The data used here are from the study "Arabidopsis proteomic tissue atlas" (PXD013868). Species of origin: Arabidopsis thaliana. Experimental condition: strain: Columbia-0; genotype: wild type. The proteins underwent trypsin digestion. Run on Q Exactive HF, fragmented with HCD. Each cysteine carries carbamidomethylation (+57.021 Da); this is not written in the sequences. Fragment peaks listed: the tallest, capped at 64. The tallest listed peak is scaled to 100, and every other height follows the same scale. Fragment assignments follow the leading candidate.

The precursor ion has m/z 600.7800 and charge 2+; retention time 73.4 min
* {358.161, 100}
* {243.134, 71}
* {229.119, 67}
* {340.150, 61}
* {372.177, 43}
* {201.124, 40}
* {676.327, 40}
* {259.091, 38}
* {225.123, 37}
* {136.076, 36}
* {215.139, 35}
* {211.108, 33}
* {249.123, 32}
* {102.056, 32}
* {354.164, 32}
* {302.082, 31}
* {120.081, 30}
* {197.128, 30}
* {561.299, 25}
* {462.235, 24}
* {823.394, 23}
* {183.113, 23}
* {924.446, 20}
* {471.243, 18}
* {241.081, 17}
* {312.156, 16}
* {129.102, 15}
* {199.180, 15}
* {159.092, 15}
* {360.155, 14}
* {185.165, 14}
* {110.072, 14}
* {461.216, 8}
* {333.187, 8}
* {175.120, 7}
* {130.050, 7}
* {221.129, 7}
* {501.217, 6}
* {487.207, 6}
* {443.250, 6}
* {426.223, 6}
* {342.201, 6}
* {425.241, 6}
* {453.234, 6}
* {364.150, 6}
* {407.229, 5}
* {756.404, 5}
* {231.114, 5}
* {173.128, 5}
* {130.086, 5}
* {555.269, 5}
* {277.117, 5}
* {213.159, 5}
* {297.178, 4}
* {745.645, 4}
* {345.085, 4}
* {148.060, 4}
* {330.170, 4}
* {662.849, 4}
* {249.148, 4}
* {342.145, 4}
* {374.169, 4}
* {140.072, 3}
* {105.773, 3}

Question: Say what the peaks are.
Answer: 102.056 [a1], 120.081 [F immonium], 175.120 [y1], 249.123 [a2], 277.117 [b2], 333.187 [y3], 360.155 [b3-H2O], 364.150 [int TFD], 462.235 [y4], 561.299 [y5], 676.327 [y6], 823.394 [y7], 924.446 [y8]

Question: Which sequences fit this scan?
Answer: EFTFDVETGR - 0.99

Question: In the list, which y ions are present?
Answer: y1, y3, y4, y5, y6, y7 and y8.